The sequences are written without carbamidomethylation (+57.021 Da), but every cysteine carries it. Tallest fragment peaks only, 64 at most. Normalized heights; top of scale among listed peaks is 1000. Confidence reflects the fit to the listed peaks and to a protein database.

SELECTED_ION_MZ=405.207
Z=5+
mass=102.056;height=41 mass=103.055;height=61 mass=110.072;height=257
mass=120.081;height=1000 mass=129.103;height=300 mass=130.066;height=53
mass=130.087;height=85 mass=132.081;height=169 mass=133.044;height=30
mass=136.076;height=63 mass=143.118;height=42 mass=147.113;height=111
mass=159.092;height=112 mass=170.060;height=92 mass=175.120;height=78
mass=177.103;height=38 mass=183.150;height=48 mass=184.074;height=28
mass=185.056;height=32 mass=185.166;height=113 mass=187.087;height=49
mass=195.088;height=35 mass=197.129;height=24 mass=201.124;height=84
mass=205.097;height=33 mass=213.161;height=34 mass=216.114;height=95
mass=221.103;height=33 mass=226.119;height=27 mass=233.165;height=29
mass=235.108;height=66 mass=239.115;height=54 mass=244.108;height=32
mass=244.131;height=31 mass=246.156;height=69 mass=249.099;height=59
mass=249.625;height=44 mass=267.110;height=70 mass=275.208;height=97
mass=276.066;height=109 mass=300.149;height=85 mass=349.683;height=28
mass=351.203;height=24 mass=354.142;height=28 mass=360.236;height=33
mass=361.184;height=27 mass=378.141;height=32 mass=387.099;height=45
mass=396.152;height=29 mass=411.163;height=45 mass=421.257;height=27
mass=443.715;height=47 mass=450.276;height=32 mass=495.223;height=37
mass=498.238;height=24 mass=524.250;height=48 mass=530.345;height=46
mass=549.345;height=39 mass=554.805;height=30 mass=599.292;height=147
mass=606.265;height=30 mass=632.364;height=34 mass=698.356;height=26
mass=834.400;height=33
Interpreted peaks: 102.056: imm(E), 110.072: imm(H), 120.081: imm(F), 129.103: y_1-H2O, 130.087: y_1-NH3, 147.113: y_1, 159.092: imm(W), 177.103: a_2, 187.087: b_2-H2O, 205.097: b_2, 275.208: y_2, 354.142: DTH internal, 378.141: EHE-H2O internal, 396.152: EHE internal, 411.163: DTHG internal, 495.223: HEID internal, 554.805: y_9++, 632.364: y_5
Sequence: FGWDTHGLPIEHEIDKK 90%
Modifications: none
Elemental formula: C93H136N24O27
Calculated monoisotopic mass: 2021.0007 Da
Share of listed intensity explained: 49%
Source protein: Isoleucine--tRNA ligase, cytoplasmic (NCU03575, Q1K4T0)
Protein positions: 77-93
Organism: Neurospora crassa
Precursor neutral mass: 2020.999 Da
Stretches of unproven order: F1-G2, W3-L8, P9-H12, E13-D15

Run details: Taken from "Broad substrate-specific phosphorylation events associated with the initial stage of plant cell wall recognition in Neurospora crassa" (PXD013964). The sample comes from Neurospora crassa. Recorded for this sample: strain: FGSC 2489; genotype: wild type; medium: Vogel's salts, pre-grown on 2% sucrose; treatment: D-xylose; dose: 2 mM; time: 2 minute. The peptides come from proteins digested with trypsin. Which instrument? Q Exactive.